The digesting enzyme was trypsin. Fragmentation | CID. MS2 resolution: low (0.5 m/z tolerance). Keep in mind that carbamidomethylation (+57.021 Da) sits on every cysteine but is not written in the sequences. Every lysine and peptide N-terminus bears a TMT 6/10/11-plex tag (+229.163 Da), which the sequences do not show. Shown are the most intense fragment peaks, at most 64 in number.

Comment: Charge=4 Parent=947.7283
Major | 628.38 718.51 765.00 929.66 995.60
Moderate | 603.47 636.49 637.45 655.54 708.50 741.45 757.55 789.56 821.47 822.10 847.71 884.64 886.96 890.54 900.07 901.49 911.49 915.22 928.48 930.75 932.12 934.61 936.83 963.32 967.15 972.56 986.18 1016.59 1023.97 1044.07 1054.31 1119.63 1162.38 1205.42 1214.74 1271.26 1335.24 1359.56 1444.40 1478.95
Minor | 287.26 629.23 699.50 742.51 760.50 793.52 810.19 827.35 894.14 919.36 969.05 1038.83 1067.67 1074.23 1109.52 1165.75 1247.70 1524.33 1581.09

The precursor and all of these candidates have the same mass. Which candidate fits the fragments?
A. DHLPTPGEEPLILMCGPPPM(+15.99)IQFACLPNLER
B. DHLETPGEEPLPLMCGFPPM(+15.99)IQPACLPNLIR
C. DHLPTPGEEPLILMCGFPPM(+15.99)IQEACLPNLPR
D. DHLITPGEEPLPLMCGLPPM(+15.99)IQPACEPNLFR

Result: A, DHLPTPGEEPLILMCGPPPM(+15.99)IQFACLPNLER.

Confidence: confident, 99%
Marked peaks:
995.60,b16^2
628.38,y5
765.00,b12^2
901.49,y7
900.07,y15^2
972.56,y8
821.47,b13^2
967.15,b15^2
1335.24,b22^2
928.48,y16^2
1119.63,y9
886.96,b14^2
1214.74,b20^2
1271.26,b21^2
708.50,b11^2
1044.07,b17^2
890.54,b6
603.47,b9^2
741.45,y6
1444.40,b24^2
629.23,y5 M+1
1247.70,y10
1524.33,b25^2
1581.09,b26^2
793.52,b5
1074.23,y18^2